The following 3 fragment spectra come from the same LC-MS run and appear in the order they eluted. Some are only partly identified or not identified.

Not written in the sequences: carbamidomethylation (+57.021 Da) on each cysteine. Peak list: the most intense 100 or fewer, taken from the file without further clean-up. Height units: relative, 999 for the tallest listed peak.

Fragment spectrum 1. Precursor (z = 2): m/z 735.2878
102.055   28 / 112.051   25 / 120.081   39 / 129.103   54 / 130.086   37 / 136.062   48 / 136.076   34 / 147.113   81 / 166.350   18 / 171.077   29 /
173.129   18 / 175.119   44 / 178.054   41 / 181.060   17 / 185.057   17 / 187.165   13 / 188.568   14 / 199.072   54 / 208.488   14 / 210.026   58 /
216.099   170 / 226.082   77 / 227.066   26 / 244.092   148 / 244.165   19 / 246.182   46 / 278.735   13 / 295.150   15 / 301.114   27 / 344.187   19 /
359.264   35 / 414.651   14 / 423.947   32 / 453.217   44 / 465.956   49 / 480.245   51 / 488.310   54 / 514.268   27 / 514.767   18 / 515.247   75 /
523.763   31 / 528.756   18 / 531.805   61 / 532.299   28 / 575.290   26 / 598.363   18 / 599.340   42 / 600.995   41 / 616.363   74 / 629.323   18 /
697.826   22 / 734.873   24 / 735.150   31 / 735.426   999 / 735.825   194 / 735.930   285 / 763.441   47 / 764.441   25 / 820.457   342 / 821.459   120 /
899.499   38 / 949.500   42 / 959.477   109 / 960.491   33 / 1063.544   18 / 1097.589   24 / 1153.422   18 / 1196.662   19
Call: unassigned

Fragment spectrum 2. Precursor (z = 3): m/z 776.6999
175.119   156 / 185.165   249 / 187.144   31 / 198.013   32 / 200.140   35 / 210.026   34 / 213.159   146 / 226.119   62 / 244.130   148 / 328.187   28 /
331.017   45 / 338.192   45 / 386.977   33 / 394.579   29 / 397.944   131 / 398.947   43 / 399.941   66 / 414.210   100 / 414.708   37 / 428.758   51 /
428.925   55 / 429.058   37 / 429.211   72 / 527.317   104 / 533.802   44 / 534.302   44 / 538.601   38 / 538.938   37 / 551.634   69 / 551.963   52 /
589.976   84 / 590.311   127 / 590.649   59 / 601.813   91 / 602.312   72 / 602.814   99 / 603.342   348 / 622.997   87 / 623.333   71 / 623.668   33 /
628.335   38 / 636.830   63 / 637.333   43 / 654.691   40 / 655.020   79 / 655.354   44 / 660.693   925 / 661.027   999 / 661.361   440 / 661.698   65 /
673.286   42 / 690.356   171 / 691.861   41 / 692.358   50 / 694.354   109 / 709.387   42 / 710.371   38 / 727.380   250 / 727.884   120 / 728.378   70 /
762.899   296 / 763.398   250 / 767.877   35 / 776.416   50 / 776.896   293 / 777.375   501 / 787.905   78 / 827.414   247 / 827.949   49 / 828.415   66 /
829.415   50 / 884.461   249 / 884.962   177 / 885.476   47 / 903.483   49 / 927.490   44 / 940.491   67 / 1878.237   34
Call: no peptide assigned

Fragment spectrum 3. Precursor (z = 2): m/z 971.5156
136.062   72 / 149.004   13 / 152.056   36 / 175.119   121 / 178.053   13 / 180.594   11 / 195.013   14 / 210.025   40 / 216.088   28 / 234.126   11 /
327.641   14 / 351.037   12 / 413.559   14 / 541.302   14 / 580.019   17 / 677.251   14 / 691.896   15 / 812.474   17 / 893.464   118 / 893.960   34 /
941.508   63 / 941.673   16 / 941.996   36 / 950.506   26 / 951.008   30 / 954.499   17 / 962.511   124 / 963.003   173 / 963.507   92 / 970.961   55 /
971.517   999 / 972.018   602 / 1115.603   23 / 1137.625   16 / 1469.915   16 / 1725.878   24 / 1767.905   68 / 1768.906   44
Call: no peptide assigned

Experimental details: Origin (species): Staphylococcus aureus. Enzymatic digestion was performed using trypsin.